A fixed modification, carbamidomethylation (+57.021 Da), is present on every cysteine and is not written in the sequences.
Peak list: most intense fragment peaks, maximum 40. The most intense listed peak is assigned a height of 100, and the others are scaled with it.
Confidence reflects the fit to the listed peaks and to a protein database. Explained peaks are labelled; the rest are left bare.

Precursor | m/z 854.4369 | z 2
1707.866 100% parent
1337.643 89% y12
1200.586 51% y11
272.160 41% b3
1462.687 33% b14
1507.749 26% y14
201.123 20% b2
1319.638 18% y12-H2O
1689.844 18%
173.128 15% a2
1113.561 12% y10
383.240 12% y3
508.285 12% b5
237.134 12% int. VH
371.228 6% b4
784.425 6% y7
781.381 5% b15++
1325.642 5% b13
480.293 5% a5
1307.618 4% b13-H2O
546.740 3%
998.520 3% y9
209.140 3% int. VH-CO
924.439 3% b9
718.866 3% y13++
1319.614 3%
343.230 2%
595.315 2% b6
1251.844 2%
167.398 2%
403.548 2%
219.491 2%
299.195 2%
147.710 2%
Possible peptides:
* TVAVHSDVDSNSLHVK (almost certain, 99%)
Formula: C72H118N22O26 | Calculated monoisotopic mass: 1706.8588 Da | Precursor error: +0.3 ppm | Cleavages seen: 10 of 15 | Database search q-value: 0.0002 | Taxon: Caenorhabditis elegans | Order not fixed by the main ion series: T1-V2, V8-D9, S10-L13

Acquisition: The sample was taken from Caenorhabditis elegans. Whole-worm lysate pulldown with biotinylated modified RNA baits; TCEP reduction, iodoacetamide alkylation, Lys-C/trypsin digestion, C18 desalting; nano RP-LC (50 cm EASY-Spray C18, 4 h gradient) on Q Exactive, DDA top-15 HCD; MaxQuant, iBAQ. Experimental condition: material: whole worm lysate, RNA bait pulldown; time: gravid adult; medium: NGM plates with E. coli HB101. The peptides result from digestion with trypsin. Instrument of acquisition: Q Exactive. The software merged each recognised isotope cluster into one peak at charge 1.